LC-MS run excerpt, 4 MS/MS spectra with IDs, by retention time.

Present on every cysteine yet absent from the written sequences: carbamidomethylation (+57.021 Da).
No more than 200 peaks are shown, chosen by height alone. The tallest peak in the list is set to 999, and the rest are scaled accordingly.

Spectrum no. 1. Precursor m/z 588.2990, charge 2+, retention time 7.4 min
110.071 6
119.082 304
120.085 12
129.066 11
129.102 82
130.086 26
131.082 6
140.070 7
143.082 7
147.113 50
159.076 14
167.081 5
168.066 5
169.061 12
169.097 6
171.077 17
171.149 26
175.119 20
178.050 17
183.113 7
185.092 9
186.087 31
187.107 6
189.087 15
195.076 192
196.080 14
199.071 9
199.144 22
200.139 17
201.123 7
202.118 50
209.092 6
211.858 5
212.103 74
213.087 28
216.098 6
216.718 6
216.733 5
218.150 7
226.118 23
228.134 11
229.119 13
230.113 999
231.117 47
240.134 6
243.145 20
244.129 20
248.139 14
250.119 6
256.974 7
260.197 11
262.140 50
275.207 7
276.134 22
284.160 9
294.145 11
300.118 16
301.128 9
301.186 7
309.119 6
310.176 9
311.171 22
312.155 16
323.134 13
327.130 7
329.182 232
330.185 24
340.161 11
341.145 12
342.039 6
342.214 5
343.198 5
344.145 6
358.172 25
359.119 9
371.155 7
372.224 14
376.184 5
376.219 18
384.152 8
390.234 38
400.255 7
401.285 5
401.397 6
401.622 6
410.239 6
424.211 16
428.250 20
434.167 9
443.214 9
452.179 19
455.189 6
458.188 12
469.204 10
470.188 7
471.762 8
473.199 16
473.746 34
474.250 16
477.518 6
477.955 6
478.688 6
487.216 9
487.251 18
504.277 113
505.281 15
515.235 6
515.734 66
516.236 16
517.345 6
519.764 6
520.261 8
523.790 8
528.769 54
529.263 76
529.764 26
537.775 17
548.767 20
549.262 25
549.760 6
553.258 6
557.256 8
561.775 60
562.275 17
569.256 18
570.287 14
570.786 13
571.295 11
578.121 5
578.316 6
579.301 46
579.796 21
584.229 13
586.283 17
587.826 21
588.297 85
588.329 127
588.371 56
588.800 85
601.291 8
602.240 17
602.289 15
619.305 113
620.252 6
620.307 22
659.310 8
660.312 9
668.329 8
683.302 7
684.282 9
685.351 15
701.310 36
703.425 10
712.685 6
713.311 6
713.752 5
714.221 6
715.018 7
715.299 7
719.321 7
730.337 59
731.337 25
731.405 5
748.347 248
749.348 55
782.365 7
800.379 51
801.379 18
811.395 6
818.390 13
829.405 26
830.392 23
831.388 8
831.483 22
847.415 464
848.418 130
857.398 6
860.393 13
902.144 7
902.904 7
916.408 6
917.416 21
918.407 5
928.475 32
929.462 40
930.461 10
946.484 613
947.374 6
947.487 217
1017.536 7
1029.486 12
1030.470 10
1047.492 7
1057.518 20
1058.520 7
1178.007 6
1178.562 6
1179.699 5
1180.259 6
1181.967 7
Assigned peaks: y1-H2O at 129.10 | y1-NH3 at 130.09 | y1 at 147.11 | VV-CO internal at 171.15 | VV internal at 199.14 | QV-CO internal at 200.14 | VE-CO internal at 201.12 | a2 at 202.12 | b2-H2O at 212.10 | b2-NH3 at 213.09 | QV internal at 228.13 | VE internal at 229.12 | b2 at 230.11 | b2 iso1 at 231.12 | NK internal at 243.15 | y2-H2O at 244.13 | y2 at 262.14 | a3 at 301.19 | b3-H2O at 311.17 | b3-NH3 at 312.16 | b3 at 329.18 | b3 iso1 at 330.19 | VED internal at 344.15 | DNK internal at 358.17 | EDN internal at 359.12 | y3-H2O at 372.22 | y3 at 390.23 | a4 at 400.26 | b4-H2O at 410.24 | y7++ at 424.21 | b4 at 428.25 | VVED internal at 443.21 | VEDN internal at 458.19 | DNKD internal at 473.20 | y8++ at 473.75 | y8++ iso1 at 474.25 | EDNK internal at 487.22 | y4-NH3 at 487.25 | y4 at 504.28 | y4 iso1 at 505.28 | y9-H2O++ at 528.77 | y9-NH3++ at 529.26 | y9-NH3++ iso1 at 529.76 | y9++ at 537.78 | precursor++ at 588.30 | precursor++ iso1 at 588.80 | y5-H2O at 601.29 | y5 at 619.31 | y5 iso1 at 620.31 | y6-H2O at 730.34 | y6-H2O iso1 at 731.34 | y6 at 748.35 | y6 iso1 at 749.35 | y7-H2O at 829.41 | y7-NH3 at 830.39 | y7-NH3 iso1 at 831.39 | y7 at 847.42 | y7 iso1 at 848.42 | y8-H2O at 928.48 | y8-NH3 at 929.46 | y8-NH3 iso1 at 930.46 | y8 at 946.48 | y8 iso1 at 947.49 | b9 at 1029.49 | y9-NH3 at 1057.52 | y9-NH3 iso1 at 1058.52
Match: TQVVEDNKDK
Match confidence: very high
Theoretical neutral mass: 1174.5830 Da; Explained intensity: 68%; Taxon: Phaffia rhodozyma

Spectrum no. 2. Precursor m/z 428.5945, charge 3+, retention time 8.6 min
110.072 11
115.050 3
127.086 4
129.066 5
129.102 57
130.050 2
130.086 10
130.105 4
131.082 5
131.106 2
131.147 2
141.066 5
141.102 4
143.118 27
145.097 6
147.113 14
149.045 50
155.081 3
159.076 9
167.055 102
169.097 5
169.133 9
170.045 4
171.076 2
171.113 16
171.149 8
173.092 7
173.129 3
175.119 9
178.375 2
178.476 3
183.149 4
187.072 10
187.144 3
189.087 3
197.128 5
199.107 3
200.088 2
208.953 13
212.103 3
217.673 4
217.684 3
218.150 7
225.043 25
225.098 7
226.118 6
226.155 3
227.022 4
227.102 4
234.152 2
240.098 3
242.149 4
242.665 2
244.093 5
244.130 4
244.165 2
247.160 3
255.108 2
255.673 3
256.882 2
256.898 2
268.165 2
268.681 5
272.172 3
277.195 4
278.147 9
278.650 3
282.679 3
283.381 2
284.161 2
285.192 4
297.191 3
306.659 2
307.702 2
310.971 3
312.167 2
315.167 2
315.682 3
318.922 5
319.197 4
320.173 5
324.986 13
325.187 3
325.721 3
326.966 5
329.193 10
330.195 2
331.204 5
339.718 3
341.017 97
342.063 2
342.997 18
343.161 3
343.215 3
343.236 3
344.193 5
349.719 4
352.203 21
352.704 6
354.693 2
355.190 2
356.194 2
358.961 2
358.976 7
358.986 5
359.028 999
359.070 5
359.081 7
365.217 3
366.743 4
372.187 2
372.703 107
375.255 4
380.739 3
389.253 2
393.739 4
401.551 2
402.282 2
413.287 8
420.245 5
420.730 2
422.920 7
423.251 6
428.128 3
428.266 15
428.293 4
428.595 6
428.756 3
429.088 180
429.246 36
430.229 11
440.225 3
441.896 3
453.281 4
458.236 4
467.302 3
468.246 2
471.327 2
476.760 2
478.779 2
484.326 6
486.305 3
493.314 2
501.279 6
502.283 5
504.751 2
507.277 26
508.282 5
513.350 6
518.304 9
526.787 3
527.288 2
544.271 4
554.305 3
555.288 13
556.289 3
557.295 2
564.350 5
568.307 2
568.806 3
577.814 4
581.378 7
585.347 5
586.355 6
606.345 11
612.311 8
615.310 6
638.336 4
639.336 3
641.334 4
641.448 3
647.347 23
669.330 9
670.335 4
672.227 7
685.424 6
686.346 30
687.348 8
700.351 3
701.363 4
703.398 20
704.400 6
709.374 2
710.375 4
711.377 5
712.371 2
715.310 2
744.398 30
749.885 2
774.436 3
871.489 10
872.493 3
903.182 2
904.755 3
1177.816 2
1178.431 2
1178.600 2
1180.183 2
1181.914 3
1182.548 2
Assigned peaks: y1-H2O at 129.10 | y1-NH3 at 130.09 | y1-H2O iso1 at 130.11 | y1 at 147.11 | b2-NH3 at 169.10 | y2 at 218.15 | b5-NH3++ at 247.16 | b5++ at 255.67 | b3-NH3 at 268.17 | b6-NH3++ at 282.68 | b3 at 285.19 | y3 at 319.20 | b7-NH3++ at 331.20 | b7++ at 339.72 | y7++ at 352.20 | y7++ iso1 at 352.70 | b8-NH3++ at 380.74 | b8++ at 389.25 | b4 at 413.29 | y4 at 420.25 | precursor-NH3+++ at 422.92 | precursor-NH3+++ iso1 at 423.25 | precursor+++ at 428.60 | b5-NH3 at 493.31 | y5 at 507.28 | y5 iso1 at 508.28 | b6-NH3 at 564.35 | b6 at 581.38 | y6 at 606.35 | y7 at 703.40 | y7 iso1 at 704.40 | y8 at 774.44 | y9 at 871.49 | y9 iso1 at 872.49
Match: KGVKPAPVSTTAK
Match confidence: high
Theoretical neutral mass: 1282.7609 Da; Explained intensity: 11%; Taxon: Phaffia rhodozyma

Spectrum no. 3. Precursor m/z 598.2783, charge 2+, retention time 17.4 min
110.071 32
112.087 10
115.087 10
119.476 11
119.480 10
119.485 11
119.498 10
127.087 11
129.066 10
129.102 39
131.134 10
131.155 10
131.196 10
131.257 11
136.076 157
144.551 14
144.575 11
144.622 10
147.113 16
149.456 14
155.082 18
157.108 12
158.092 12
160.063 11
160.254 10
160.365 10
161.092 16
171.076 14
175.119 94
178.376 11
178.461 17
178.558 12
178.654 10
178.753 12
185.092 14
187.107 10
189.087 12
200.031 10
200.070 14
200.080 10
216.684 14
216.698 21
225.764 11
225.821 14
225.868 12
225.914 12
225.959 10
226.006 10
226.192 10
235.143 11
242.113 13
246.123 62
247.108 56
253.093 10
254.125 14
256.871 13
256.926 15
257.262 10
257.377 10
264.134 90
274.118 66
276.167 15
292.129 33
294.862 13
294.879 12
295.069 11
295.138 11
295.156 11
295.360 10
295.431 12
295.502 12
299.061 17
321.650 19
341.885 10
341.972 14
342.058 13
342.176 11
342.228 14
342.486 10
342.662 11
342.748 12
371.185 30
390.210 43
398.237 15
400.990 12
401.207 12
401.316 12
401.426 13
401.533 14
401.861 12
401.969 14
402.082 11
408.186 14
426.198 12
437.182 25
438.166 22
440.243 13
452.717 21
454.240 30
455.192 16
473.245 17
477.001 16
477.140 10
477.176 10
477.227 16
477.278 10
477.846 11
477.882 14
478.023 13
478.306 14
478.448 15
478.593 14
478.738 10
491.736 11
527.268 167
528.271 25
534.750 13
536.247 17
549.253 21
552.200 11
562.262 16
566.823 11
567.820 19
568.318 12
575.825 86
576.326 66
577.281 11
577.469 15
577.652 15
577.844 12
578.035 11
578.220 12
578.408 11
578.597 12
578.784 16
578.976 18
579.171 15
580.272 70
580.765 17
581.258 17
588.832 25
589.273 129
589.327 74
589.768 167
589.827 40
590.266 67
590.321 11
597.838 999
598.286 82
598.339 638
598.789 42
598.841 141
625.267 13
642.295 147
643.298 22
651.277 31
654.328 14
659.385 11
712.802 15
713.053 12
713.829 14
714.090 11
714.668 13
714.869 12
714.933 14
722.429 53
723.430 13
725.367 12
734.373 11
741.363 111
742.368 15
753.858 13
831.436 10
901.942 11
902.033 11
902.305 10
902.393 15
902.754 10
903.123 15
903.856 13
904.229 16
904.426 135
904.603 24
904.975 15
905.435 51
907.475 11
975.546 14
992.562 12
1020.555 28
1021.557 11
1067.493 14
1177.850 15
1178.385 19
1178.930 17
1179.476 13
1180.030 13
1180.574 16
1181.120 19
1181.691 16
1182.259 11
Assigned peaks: immonium H at 110.07 | immonium R-NH3 at 112.09 | immonium Y at 136.08 | y1-H2O at 157.11 | y1-NH3 at 158.09 | y1 at 175.12 | DH internal at 253.09 | y4++ at 264.13 | b2-H2O at 274.12 | y2 at 276.17 | b2 at 292.13 | y5++ at 321.65 | y6++ at 371.19 | y3 at 390.21 | b3-H2O at 437.18 | b3-NH3 at 438.17 | y7++ at 452.72 | b3 at 455.19 | y4 at 527.27 | y4 iso1 at 528.27 | b4-H2O at 536.25 | precursor-H2O++ at 589.27 | precursor-NH3++ at 589.77 | precursor-NH3++ iso1 at 590.27 | y5-NH3 at 625.27 | y5 at 642.30 | y5 iso1 at 643.30 | b5-H2O at 651.28 | y6 at 741.36 | y6 iso1 at 742.37 | y7 at 904.43 | y7 iso1 at 905.44 | y8 at 1067.49
Match: QYYVDHNTR
Match confidence: very high
Theoretical neutral mass: 1194.5418 Da; Explained intensity: 29%; Taxon: Phaffia rhodozyma

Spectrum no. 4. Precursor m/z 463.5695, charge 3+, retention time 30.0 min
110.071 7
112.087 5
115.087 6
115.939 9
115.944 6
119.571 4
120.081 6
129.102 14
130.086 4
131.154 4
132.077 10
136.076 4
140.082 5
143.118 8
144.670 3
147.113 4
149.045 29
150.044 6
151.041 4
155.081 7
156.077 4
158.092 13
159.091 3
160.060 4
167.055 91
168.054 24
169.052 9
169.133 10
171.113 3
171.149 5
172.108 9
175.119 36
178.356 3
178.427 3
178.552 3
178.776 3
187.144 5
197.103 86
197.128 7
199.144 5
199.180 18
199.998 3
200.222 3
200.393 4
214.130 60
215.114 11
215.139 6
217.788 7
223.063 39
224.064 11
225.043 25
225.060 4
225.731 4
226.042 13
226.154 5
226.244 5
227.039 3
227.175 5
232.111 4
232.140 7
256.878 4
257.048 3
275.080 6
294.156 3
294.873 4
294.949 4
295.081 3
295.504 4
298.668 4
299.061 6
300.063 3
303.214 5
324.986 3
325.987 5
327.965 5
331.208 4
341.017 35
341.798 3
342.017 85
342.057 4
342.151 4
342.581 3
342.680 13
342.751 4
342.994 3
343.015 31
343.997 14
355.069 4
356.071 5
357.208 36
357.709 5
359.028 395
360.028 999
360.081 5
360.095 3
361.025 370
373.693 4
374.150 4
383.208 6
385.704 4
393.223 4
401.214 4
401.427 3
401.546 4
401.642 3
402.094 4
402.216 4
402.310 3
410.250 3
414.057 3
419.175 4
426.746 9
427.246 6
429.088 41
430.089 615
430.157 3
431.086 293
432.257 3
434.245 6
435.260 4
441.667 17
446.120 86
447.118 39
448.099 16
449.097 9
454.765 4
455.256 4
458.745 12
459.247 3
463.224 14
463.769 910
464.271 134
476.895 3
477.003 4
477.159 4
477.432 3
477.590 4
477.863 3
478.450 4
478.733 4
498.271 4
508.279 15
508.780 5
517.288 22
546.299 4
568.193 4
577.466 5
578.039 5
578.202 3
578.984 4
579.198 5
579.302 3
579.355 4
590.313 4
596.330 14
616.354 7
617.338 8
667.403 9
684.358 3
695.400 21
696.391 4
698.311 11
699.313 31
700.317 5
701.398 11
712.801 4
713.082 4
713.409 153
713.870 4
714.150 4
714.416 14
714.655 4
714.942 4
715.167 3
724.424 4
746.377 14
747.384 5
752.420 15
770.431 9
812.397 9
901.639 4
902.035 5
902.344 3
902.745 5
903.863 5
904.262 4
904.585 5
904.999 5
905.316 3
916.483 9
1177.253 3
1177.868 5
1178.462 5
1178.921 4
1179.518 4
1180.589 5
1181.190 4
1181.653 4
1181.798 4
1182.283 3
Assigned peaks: immonium R-NH3 at 112.09 | y1-NH3 at 158.09 | y1 at 175.12 | b2 at 275.08 | y2 at 303.21 | y6++ at 373.69 | b3 at 374.15 | y3 at 432.26 | y8++ at 458.75 | y8++ iso1 at 459.25 | y9++ at 508.28 | y9++ iso1 at 508.78 | y4 at 546.30 | y5 at 617.34 | y6 at 746.38 | y6 iso1 at 747.38 | y8 at 916.48
Match: NCVVGIEANEKR
Match confidence: high
Theoretical neutral mass: 1387.6878 Da; Explained intensity: 3%; Taxon: Phaffia rhodozyma
Probably co-isolated: GRPVWVGR [z=2] - b2 at 214.13 | y2 at 232.14 | y3 at 331.21 | b4 at 410.25 | y4 at 517.29 | b5 at 596.33 | y5 at 616.35 | b6 at 695.40 | y6 at 713.41 | b7 at 752.42

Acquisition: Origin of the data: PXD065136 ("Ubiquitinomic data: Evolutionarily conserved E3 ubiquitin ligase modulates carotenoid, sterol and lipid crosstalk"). The sample originates from Phaffia rhodozyma. Conditions of this sample: strain: CBS 6938; genotype: wild type; material: cells; time: 12 h culture; extract: K-ε-GG ubiquitin remnant peptide enrichment. Digestion protease: trypsin. MS/MS on Q Exactive HF-X, fragmentation by HCD.